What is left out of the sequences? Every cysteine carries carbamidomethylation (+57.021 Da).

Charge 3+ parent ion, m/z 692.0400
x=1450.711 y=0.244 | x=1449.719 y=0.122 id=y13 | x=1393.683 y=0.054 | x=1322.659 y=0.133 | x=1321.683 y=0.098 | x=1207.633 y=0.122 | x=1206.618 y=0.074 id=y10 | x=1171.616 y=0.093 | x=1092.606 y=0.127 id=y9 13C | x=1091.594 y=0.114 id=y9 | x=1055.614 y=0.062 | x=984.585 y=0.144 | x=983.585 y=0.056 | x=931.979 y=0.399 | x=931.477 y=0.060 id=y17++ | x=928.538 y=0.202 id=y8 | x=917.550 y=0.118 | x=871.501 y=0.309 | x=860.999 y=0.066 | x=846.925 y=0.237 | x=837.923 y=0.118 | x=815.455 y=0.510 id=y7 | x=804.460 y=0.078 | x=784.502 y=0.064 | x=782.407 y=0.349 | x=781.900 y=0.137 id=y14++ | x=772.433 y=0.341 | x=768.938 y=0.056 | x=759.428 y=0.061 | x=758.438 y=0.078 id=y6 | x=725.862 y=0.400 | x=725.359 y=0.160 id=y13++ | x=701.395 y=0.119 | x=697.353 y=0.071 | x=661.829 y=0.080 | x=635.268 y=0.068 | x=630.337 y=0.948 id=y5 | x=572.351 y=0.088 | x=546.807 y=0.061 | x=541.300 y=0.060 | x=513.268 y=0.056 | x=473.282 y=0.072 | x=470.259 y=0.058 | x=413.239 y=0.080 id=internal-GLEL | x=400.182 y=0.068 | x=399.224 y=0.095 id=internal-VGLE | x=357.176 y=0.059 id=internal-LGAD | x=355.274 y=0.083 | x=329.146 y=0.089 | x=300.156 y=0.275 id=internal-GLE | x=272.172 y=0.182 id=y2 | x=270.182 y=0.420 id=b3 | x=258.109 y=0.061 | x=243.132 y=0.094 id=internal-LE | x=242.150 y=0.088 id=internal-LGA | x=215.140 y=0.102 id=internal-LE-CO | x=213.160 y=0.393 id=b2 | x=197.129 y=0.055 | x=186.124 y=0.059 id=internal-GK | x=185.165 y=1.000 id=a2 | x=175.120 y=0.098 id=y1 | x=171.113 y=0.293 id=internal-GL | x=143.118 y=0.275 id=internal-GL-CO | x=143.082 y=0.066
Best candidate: IVGLELGADDYLGKPFNPR, probability 0.99
Modified residues: none; Calculated mass: 2073.0895 Da; Error: +4.2 ppm; Matched intensity: 56%; Order not fixed by the main ion series: I1-V2, L4-E5, G7-D9, P15-N17

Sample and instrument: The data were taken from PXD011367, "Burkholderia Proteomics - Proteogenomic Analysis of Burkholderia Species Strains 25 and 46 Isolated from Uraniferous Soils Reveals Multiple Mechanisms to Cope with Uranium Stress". Source organism: Burkholderia sp. H5.7(2011). Sample conditions: strain: SRS-46; genome: SAMN08567954; material: cells; treatment: untreated (no uranium); dose: 0 µM uranium; time: 1 day; medium: 4 M medium with 0.04% yeast extract. The proteins were cleaved with trypsin. Instrument of acquisition: Q Exactive.